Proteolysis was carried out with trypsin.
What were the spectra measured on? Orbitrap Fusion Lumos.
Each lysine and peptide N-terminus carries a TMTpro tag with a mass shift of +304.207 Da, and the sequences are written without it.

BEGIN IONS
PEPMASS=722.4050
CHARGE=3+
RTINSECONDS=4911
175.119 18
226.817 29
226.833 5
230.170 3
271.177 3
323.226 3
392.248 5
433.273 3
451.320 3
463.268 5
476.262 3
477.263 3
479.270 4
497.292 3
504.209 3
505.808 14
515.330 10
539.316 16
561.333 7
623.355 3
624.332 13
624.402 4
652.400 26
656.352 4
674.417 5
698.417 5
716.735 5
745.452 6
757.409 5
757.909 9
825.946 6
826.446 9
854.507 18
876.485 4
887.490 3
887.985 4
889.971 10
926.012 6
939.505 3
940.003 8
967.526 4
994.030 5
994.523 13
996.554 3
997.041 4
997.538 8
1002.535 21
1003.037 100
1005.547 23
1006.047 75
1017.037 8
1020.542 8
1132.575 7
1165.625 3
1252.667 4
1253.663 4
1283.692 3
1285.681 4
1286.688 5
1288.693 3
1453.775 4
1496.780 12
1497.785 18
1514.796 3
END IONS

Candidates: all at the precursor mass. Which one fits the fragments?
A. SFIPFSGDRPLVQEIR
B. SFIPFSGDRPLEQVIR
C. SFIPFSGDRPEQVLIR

B, peptide SFIPFSGDRPLEQVIR. Ion matches (b and y): 10 for A, 13 for B and 10 for C.

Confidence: 99%
Ion assignments:
* 175.119 = y1+
* 271.177 = y2-NH3+
* 392.248 = b1+
* 497.292 = y8-NH3++
* 504.209 = PFSGD internal
* 505.808 = y8++
* 515.330 = y4+
* 539.316 = b2+
* 624.402 = a3+
* 652.400 = b3+
* 656.352 = b9++
* 716.735 = p-NH3+++
* 757.409 = y13++
* 757.909 = y13++ iso1
* 825.946 = b12++
* 826.446 = b12++ iso1
* 854.507 = y7+
* 887.490 = y15++
* 887.985 = y15++ iso1
* 889.971 = b13++
* 939.505 = b14++
* 1165.625 = y10-NH3+
* 1252.667 = y11-NH3+
* 1253.663 = y11-NH3+ iso1
* 1496.780 = y13-NH3+
* 1497.785 = y13-NH3+ iso1
Looks chimeric with: QAGIAMPQVAIYHAPDINAFATGAR [z=4] - b3+ 561.333, b4+ 674.417, b5+ 745.452, y11+ 1132.575